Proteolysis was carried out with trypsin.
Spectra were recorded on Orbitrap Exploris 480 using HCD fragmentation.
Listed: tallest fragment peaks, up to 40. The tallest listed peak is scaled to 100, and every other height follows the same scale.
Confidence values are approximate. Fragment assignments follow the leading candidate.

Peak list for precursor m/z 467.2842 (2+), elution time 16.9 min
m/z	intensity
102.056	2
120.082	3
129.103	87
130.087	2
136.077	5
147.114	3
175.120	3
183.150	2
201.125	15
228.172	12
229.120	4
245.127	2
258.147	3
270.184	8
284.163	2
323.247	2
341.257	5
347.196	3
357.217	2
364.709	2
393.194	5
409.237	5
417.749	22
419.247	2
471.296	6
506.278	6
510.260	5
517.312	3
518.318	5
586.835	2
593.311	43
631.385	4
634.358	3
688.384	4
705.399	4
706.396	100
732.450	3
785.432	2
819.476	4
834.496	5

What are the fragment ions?
y1 +R = 175.12; y3 +MS = 393.19; y4 +L = 506.28; y5 +S = 593.31; y6 +L = 706.40; y7 +K = 834.50; y7++ = 417.75; b2 +VK = 228.17; b3 +L = 341.26; y2-NH3 = 245.13; y6-H2O = 688.38; y7-NH3++ = 409.24; b3-H2O = 323.25; internal LS = 201.13

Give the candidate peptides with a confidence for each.
VKLSLMSR
How sure: high

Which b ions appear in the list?
b2 and b3.